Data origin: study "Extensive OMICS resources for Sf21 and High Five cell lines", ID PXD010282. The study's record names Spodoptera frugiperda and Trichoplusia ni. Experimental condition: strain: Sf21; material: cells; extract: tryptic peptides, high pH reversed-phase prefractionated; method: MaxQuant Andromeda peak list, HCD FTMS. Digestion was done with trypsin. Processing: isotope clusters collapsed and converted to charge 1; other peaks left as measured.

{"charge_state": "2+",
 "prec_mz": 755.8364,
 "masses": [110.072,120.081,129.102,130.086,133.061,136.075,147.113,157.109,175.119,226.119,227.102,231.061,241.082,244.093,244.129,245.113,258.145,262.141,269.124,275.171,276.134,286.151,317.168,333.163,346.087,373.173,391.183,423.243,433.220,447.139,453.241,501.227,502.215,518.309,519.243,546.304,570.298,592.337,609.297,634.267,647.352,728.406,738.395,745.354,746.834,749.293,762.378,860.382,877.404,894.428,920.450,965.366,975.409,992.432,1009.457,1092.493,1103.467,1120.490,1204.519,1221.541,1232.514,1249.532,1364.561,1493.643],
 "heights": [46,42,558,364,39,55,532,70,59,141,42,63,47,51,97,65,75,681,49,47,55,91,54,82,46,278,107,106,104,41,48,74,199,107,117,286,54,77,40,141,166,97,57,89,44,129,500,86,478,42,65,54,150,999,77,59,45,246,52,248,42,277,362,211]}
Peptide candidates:
1. REFLTDDDQEDK [firm, 99%]
Modifications: none; Precursor error: -0.1 ppm; Explained intensity: 82%; Cleavages seen: 10 of 11; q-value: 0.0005; Order taken from the database: R1-E2
Interpreted peaks:
147.113	y1
262.141	y2
391.183	y3
519.243	y4
634.267	y5
749.293	y6
965.366	y8
286.151	b2
433.220	b3
546.304	b4
647.352	b5
762.378	b6
877.404	b7
992.432	b8
1120.490	b9
1249.532	b10
1364.561	b11
129.102	y1-H2O
130.086	y1-NH3
244.129	y2-H2O
245.113	y2-NH3
373.173	y3-H2O
501.227	y4-H2O
502.215	y4-NH3
269.124	b2-NH3
745.354	b6-NH3
860.382	b7-NH3
975.409	b8-NH3
1103.467	b9-NH3
1232.514	b10-NH3
518.309	a4
1092.493	a9
1221.541	a10
746.834	p-H2O++
231.061	internal-DD
244.093	internal-DQ
346.087	internal-DDD
447.139	internal-TDDD
120.081	immonium F